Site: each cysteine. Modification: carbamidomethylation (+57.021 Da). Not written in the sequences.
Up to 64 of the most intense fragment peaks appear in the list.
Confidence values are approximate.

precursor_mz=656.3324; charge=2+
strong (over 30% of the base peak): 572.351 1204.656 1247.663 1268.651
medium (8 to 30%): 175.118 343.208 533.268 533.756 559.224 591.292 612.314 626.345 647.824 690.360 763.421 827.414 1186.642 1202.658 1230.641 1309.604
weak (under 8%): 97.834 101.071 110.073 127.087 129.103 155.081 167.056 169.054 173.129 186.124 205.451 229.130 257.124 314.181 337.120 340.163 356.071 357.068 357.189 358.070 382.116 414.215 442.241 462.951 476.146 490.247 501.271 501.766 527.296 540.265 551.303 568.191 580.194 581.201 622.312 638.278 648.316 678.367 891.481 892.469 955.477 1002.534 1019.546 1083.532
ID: (carb)-GKQQHVTM(ox)PAR
Conf.: 0.50
Other possibilities: GK(carb)QQHVTM(ox)PAR - 0.40
Too few site-determining ions to place the modification firmly.
Identified fragments (first sequence): 101.071 -> imm(Q) | 110.073 -> imm(H) | 175.118 -> y1 | 229.130 -> b2 | 340.163 -> b3-NH3 | 343.208 -> y3 | 357.189 -> b3 | 414.215 -> y7++ | 490.247 -> y4 | 527.296 -> y5-CH4SO | 533.268 -> y9-H2O++ | 533.756 -> b9++ | 591.292 -> y5 | 622.312 -> b5 | 647.824 -> parent-NH3++ | 690.360 -> y6 | 763.421 -> y7-CH4SO | 827.414 -> y7 | 891.481 -> y8-CH4SO | 955.477 -> y8 | 1083.532 -> y9

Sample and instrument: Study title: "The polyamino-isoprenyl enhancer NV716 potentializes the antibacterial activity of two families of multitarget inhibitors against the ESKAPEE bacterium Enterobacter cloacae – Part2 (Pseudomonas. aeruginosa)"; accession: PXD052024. Sample origin: Pseudomonas aeruginosa BWHPSA046. Experimental condition: strain: PAO1; material: total cell lysate; extract: streptavidin enrichment of desthiobiotin-clicked proteins. Enzyme: trypsin. MS/MS acquired on Q Exactive Plus. Multiply charged fragments may be listed at their singly charged m/z, since the data were charge-deconvoluted.